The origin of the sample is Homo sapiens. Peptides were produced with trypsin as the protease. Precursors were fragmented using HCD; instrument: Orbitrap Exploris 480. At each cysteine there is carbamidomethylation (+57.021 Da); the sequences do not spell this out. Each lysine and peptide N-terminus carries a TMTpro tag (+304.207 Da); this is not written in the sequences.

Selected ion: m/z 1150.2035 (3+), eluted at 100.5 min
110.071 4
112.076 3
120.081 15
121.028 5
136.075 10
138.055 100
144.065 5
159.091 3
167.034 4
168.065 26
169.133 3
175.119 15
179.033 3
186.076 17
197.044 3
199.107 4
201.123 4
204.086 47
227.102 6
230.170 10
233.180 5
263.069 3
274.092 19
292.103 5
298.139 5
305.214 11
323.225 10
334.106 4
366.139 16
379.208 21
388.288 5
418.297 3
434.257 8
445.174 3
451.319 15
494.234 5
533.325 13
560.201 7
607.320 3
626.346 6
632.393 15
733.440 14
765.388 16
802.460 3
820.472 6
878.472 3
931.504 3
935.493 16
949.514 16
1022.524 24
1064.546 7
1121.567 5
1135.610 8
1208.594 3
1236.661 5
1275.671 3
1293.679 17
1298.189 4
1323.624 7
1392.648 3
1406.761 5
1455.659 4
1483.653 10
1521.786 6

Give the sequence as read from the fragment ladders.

For precursor m/z 1150.2035 and charge 3+: neutral mass 3447.589 Da.

The y series goes from the C-terminus, and its starting value is water plus a proton (19.018):
y1 175.119: +156.101 = R
y3 379.208: +204.089 = a mass that would fit F + G
y4 494.234: +115.026 = D
y5 607.320: +113.086 = L/I
y7 765.388: +158.068 = a mass that would fit A + S, or G + T
y8 878.472: +113.084 = L/I
y9 935.493: +57.021 = G
y10 1022.524: +87.031 = S
y11 1135.610: +113.086 = L/I
y12 1236.661: +101.051 = T
y13 1293.679: +57.018 = G
y14 1406.761: +113.082 = L/I
y15 1521.786: +115.025 = D
Delta (MH+ - last y): 1926.81 = an unresolved gap

Starting from a proton (1.007), the b series reads from the N-terminus:
b1 434.257: +433.250 = E with the terminal +304.21
b2 533.325: +99.068 = V
b3 632.393: +99.068 = V
b4 733.440: +101.047 = T
b5 820.472: +87.032 = S
b6 949.514: +129.042 = E
b7 1064.546: +115.032 = D
b8 1121.567: +57.021 = G
b9 1208.594: +87.027 = S
b10 1323.624: +115.030 = D
b11 1483.653: +160.029 = C(+57.02)

The complement of y 1521.786 lies 444.16 from b 1483.653: an unresolved gap

Partial sequence: EVVTSEDGSDC<444.16>DLGTLSGL<158.068>LD<204.089>R. Mass does not tell L from I, so L stands for either.

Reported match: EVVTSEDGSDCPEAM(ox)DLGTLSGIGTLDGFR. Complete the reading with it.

PEAM(ox) accounts for the 444.16 gap (calc. 444.168).
GT accounts for the 158.068 gap (calc. 158.069).
GF accounts for the 204.089 gap (calc. 204.090).
Whole peptide: calculated 3447.598 Da, measured 3447.589.

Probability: 99%
Matched peaks:
- F immonium, 120.081
- y1, 175.119
- int. PE-CO, 199.107
- int. VT, 201.123
- int. PE, 227.102
- int. M(ox)D, 263.069
- int. PEA, 298.139
- cleaved tag, 305.214
- int. AM(ox)D, 334.106
- y3, 379.208
- b1, 434.257
- int. PEAM(ox), 445.174
- y4, 494.234
- b2, 533.325
- int. PEAM(ox)D, 560.201
- y5, 607.320
- b3, 632.393
- b4, 733.440
- y7, 765.388
- b5-H2O, 802.460
- b5, 820.472
- y8, 878.472
- b6-H2O, 931.504
- y9, 935.493
- b6, 949.514
- y10, 1022.524
- b7, 1064.546
- b8, 1121.567
- y11, 1135.610
- b9, 1208.594
- y12, 1236.661
- y13-H2O, 1275.671
- y13, 1293.679
- b10, 1323.624
- y14, 1406.761
- a11, 1455.659
- b11, 1483.653
- y15, 1521.786